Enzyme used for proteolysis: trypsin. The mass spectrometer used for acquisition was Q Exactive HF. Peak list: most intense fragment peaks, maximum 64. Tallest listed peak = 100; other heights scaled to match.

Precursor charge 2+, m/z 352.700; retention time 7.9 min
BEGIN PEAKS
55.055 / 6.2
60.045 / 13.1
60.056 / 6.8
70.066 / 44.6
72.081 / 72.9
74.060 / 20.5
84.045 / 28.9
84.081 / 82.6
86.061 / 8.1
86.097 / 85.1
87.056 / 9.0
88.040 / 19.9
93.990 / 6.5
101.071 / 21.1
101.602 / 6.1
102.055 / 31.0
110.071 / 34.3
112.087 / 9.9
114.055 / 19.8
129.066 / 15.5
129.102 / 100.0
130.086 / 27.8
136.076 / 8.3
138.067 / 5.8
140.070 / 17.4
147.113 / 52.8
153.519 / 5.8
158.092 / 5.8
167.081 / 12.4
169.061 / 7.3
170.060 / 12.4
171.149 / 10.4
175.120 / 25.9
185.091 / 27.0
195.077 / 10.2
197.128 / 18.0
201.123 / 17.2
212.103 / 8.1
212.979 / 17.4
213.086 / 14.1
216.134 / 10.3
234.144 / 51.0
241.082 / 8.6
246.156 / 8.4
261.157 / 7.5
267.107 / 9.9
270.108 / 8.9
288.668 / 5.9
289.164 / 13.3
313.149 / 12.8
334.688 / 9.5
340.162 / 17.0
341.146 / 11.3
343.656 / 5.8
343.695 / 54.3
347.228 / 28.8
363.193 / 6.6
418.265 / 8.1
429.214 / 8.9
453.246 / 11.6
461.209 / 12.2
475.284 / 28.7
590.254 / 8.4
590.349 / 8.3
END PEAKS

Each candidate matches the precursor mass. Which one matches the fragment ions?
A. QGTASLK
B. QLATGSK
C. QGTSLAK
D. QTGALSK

D: QTGALSK. Matched b and y ions by option: 4 for A, 3 for B, 3 for C and 6 for D.

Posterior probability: 99%
Labelled peaks:
* 60.045 = imm S
* 74.060 = imm T
* 84.045 = imm Q-NH3
* 84.081 = imm K-NH3
* 86.097 = imm L/I
* 101.071 = a1+
* 129.102 = y1-H2O+
* 130.086 = y1-NH3+
* 147.113 = y1+
* 201.123 = y4-NH3++
* 212.103 = b2-H2O+
* 213.086 = b2-NH3+
* 216.134 = y2-H2O+
* 234.144 = y2+
* 270.108 = b3-NH3+
* 288.668 = y6++
* 340.162 = b4-H2O+
* 341.146 = b4-NH3+
* 343.695 = parent-H2O++
* 347.228 = y3+
* 418.265 = y4+
* 453.246 = b5-H2O+
* 475.284 = y5+